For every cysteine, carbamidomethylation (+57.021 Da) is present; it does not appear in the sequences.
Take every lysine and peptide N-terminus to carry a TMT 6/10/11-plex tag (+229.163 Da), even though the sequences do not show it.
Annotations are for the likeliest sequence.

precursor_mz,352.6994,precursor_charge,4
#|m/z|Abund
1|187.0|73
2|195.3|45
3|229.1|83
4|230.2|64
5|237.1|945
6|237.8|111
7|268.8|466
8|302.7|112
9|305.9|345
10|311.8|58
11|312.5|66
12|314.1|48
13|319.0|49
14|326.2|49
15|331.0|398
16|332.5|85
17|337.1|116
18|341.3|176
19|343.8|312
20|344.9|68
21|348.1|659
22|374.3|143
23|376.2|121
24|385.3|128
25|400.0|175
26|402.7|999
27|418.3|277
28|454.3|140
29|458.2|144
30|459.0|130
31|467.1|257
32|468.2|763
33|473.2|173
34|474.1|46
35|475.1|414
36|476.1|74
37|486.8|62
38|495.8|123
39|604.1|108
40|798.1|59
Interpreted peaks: 237.1 -> y2 2+ | 268.8 -> y5 3+ | 302.7 -> b4 2+ | 305.9 -> y3 2+ or y6-H2O 3+ | 311.8 -> y6 3+ | 348.1 -> precursor-H2O 4+ | 374.3 -> y4 2+ | 376.2 -> y1 | 400.0 -> b6 2+ or b2-H2O | 402.7 -> y5 2+ | 418.3 -> b2 | 458.2 -> y6-H2O 2+ or b3-NH3 | 467.1 -> y6 2+ | 468.2 -> b7 2+ | 473.2 -> y2 | 474.1 -> y2 13C | 475.1 -> b3 | 476.1 -> b3 13C | 486.8 -> y7-H2O 2+ | 495.8 -> y7 2+ | 604.1 -> b4 | 798.1 -> b6
Possible peptides: {"TSGEGHHPK": 0.99}
Error: +0.9 ppm; Organism: Mus musculus; Neutral mass: 1406.768 Da; Residues whose order the peaks leave open: T1-S2

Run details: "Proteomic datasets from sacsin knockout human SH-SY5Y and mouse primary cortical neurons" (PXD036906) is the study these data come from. The origin of the sample is Mus musculus. For digestion, trypsin was used. The fragments were produced by CID. MS2 resolution: low (0.5 m/z tolerance).